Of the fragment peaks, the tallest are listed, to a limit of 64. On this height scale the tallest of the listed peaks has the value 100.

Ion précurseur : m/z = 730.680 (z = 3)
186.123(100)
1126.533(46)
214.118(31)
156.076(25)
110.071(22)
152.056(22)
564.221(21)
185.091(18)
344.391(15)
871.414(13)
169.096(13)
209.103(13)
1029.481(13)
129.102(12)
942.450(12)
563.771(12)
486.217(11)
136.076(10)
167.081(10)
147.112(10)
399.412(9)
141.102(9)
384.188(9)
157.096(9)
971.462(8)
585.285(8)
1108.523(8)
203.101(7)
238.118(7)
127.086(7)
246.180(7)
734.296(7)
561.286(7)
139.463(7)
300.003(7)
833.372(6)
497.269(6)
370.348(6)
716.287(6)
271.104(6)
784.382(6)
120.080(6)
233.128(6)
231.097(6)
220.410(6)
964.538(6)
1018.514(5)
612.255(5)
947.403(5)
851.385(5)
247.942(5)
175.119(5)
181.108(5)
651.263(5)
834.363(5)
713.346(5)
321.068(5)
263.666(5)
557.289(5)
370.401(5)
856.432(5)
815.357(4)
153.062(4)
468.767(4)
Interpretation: NVPYSTDSTVPSASASELIDH [99%]
Mods: none; Monoisotopic mass: 2189.0124 Da; Share of listed intensity explained: 53%; Source protein: Glycerol-3-phosphate acyltransferase (plsB, P58130); Residues: 558-578; Measured neutral mass: 2189.018 Da
Peak assignments: H immonium at 110.07, Y immonium at 136.08, y1 at 156.08, int. PS-CO at 157.10, int. PS-H2O at 167.08, int. PS at 185.09, a2 at 186.12, b2 at 214.12, y2 at 271.10, y3 at 384.19, y4 at 497.27, y11++ at 563.77, int. PYSTDS at 651.26, y6 at 713.35, y7 at 784.38, y8 at 871.41, y9 at 942.45, b9-H2O at 947.40, y10 at 1029.48, y11-H2O at 1108.52, y11 at 1126.53

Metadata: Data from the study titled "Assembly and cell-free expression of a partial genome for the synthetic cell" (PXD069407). Conditions of this sample: material: cell-free expression reaction (PURE system); time: 16 h at 37 °C; extract: tryptic digest. Proteins were digested with trypsin. Spectra from Q Exactive.